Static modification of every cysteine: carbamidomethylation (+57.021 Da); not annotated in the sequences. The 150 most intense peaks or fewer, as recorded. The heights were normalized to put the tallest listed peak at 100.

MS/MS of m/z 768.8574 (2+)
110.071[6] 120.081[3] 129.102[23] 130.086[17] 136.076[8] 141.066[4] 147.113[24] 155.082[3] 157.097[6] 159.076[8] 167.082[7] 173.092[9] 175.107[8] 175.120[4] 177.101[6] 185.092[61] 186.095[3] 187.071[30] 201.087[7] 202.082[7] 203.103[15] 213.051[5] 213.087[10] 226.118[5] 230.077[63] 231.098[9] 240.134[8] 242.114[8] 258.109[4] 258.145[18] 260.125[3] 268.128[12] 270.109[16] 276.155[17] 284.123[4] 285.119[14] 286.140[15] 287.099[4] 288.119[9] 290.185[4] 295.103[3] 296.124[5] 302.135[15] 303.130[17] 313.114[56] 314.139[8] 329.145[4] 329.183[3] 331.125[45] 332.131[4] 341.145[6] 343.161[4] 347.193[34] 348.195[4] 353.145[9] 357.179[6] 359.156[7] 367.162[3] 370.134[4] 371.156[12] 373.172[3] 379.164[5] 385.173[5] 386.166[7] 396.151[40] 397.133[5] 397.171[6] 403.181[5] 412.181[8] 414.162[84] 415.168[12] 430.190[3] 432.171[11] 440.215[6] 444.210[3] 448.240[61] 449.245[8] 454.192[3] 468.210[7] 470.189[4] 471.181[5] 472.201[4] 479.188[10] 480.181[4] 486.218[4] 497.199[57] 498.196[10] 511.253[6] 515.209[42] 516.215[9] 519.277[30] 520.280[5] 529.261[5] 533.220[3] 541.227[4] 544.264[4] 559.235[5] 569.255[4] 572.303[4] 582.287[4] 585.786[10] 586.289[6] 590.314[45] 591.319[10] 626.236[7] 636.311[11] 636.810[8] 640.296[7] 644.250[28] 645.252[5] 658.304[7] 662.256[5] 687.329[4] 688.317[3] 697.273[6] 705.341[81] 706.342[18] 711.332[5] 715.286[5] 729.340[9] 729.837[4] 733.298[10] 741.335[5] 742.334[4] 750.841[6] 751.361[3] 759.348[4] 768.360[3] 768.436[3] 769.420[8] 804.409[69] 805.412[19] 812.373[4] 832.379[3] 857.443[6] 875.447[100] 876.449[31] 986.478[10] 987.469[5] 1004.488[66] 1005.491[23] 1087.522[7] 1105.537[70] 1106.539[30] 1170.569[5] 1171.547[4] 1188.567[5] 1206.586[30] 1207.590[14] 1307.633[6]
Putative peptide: (+43.01)-GETTTEAVDAATAEK - 85%
PTMs: carbamylation on the N-terminus
Chemical formula: C61H101N17O29
Precursor mass error: +3.3 ppm
Protein's organism: Streptococcus sp.
What each peak is:
| m/z | ion |
|---|---|
| 875.447 | y9+ |
| 414.162 | b4-H2O+ |
| 705.341 | y7+ |
| 1105.537 | y11+ |
| 804.409 | y8+ |
| 1004.488 | y10+ |
| 230.077 | b2+ |
| 448.240 | y4+ |
| 185.092 | int(TT-H2O) |
| 313.114 | b3-H2O+ |
| 331.125 | b3+ |
| 590.314 | y6+ |
| 515.209 | b5-H2O+ |
| 347.193 | y3+ |
| 876.449 | y9+ 13C |
| 1206.586 | y12+ |
| 1106.539 | y11+ 13C |
| 519.277 | y5+ |
| 187.071 | int(DA) |
| 644.250 | b6-H2O+ |
| 147.113 | y1+ |
| 1005.491 | y10+ 13C |
| 129.102 | y1-H2O+ |
| 805.412 | y8+ 13C |
| 258.145 | y2-H2O+ |
| 706.342 | y7+ 13C |
| 276.155 | y2+ |
| 303.130 | a3+ |
| 130.086 | y1-NH3+ |
| 302.135 | int(TEA) |
| 203.103 | int(TT) |
| 286.140 | int(AVD) |
| 1207.590 | y12+ 13C |
| 415.168 | b4-H2O+ 13C |
| 432.171 | b4+ |
| 733.298 | b7+ |
| 591.319 | y6+ 13C |
| 986.478 | y10-H2O+ |
| 213.087 | int(ET-H2O) |
| 231.098 | int(ET) |
| 173.092 | int(AT) |
| 516.215 | b5-H2O+ 13C |
| 175.107 | int(TT-CO) |
| 449.245 | y4+ 13C |
| 159.076 | int(DA-CO) |
| 359.156 | int(DAAT) |
| 1087.522 | y11-H2O+ |
| 201.087 | int(EA) |
| 202.082 | a2+ |
| 1307.633 | y13+ |
| 357.179 | int(AVDA) |
| 857.443 | y9-H2O+ |
| 662.256 | b6+ |
| 520.280 | y5+ 13C |
| 715.286 | b7-H2O+ |
| 403.181 | int(TTEA) |
| 987.469 | y10-NH3+ |
| 645.252 | b6-H2O+ 13C |
| 1188.567 | y12-H2O+ |
| 284.123 | int(TEA-H2O) |
| 572.303 | y6-H2O+ |
| 258.109 | int(DAA) |
| 544.264 | y11-H2O++ |
| 687.329 | y7-H2O+ |
| 348.195 | y3+ 13C |
| 332.131 | b3+ 13C |
| 688.317 | y7-NH3+ |
| 329.183 | y3-H2O+ |
| 373.172 | int(ATAE) |
| 186.095 | int(TT-H2O) 13C |
| 155.082 | int(AT-H2O) |
| 533.220 | b5+ |

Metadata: The sample comes from Mus musculus. Recorded for this sample: strain: RAW264.7; material: macrophage cell line whole-cell lysate; time: 20 minutes; extract: anti-Gpr54 immunoprecipitation, on-bead tryptic digest. Protein cleavage by trypsin. Precursors were fragmented using HCD; instrument: Q Exactive.